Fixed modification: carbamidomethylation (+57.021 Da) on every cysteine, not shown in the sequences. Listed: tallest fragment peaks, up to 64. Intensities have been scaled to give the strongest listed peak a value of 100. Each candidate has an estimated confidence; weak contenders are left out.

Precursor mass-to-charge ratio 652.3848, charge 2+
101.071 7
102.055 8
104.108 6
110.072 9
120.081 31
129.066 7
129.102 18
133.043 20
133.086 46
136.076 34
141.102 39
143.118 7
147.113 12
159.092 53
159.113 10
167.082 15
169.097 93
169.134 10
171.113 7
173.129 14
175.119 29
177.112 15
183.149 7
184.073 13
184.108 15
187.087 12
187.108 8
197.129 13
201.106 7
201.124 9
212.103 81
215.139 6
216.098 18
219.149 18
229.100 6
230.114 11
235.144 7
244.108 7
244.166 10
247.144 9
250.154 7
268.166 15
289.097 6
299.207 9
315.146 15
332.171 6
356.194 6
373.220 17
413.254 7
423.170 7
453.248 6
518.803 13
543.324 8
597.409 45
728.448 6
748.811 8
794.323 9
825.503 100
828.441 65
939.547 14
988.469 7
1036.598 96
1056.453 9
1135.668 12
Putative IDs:
1. APVPNPMPIIVR [99%]
Modified residues: none
Chemical formula: C60H102N16O14S
Theoretical neutral mass: 1302.7482 Da
Precursor mass error: +5.2 ppm
Backbone bonds with an ion: 7 of 11
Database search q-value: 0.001
Observed mass: 1302.755 Da
Order not shown by the fragments: A1-P2, P8-V11
Peaks accounted for:
a2 141.102
b2 169.097
y1 175.119
b3-H2O 250.154
b3 268.166
y7^2 413.254
y9^2 518.803
y5 597.409
y6 728.448
y7 825.503
y8 939.547
y9 1036.598
y10 1135.668

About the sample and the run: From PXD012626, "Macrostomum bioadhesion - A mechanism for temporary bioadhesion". The biological material was derived from Macrostomum lignano. The sample: strain: DV1; material: tail tissue; extract: deglycosylated. Digestion enzyme: trypsin. Fragmentation by HCD; spectra measured on Q Exactive.